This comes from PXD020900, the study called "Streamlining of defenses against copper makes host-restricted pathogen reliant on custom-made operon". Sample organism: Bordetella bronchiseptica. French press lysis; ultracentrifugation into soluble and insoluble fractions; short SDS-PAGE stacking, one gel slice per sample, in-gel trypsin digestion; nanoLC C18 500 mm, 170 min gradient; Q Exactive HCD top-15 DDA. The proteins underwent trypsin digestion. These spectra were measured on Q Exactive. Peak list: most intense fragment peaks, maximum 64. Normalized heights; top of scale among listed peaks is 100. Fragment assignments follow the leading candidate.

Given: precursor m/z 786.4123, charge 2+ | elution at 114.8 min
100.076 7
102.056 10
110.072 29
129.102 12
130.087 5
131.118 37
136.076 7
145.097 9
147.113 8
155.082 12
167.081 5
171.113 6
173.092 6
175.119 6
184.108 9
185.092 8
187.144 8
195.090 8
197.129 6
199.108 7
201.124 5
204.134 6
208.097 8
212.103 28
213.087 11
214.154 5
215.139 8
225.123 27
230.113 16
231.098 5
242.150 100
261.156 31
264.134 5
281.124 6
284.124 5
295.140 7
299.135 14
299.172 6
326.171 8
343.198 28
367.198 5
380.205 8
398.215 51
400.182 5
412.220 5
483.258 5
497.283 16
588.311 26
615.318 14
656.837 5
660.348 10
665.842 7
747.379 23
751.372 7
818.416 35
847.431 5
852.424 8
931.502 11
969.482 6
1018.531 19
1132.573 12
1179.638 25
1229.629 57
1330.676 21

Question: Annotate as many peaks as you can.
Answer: 242.150 b(2); 1229.629 y(12); 398.215 y(4); 818.416 y(8); 261.156 y(3); 110.072 imm(H); 343.198 b(3); 212.103 internal PN; 225.123 b(2)-17; 747.379 y(7); 1330.676 y(13); 1018.531 y(10); 497.283 y(5); 230.113 internal QT; 299.135 internal PNS; 615.318 y(12)^2+; 1132.573 y(11); 129.102 y(1)-18; 931.502 y(9); 660.348 y(6); 184.108 internal PN-28; 380.205 y(4)-18; 326.171 b(3)-17; 147.113 y(1); 199.108 internal TP; 136.076 imm(Y); 665.842 y(13)^2+; 171.113 internal TP-28; 281.124 internal PNS-18; 204.134 y(2); 483.258 internal PNSLA; 412.220 internal PNSL; 400.182 internal TPNS; 130.087 y(1)-17; 201.124 internal SL; 214.154 a(2); 656.837 y(13)-18^2+

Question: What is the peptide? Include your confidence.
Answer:
* IQTPNSLASYVHGGK (almost certain, 99%)